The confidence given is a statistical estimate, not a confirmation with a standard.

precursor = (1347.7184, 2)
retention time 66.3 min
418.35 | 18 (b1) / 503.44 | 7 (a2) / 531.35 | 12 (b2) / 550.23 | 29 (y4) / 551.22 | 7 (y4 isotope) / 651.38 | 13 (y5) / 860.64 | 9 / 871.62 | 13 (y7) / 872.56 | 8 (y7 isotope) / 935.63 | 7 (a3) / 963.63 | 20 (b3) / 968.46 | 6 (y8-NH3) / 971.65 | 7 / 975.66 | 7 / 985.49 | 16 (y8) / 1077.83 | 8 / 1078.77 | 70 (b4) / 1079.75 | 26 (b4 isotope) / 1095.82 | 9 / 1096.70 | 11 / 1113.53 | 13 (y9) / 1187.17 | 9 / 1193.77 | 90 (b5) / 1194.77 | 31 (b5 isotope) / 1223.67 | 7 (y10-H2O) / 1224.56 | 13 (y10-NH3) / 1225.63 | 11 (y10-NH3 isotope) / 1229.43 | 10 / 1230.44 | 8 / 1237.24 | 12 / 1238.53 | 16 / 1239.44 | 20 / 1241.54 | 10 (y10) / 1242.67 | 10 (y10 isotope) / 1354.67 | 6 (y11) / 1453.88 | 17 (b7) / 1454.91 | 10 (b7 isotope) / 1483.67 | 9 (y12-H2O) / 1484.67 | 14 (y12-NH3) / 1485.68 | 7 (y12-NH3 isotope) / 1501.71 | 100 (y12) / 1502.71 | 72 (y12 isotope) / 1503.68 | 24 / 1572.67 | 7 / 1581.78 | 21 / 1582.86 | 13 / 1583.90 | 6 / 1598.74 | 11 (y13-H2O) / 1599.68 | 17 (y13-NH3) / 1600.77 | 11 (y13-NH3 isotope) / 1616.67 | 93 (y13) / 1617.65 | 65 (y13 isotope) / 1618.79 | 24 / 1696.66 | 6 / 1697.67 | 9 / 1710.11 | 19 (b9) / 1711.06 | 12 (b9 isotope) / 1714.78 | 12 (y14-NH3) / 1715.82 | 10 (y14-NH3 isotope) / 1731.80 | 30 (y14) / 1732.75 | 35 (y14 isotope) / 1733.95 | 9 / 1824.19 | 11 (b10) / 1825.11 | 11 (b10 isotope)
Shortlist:
- [iTRAQ8plex]-LIK[iTRAQ8plex]DDFLQQNGYTPYDR, 99%
Modifications: an iTRAQ 8-plex tag on the N-terminus and an iTRAQ 8-plex tag on K3; Chemical formula: C108[13C]14H188N30[15N]2O36; Mass error: -1.9 ppm; Share of listed intensity explained: 80%; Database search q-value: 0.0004; From protein: V-type proton ATPase catalytic subunit A (Atp6v1a, A0A1W2Q641); Observed mass: 2693.422 Da

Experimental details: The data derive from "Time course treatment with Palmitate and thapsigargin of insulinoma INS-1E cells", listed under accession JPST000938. Sampled organism(s): Rattus rattus. The digesting enzyme was trypsin. Setup: LTQ Orbitrap Velos, CID. MS2 resolution: low (0.5 m/z tolerance).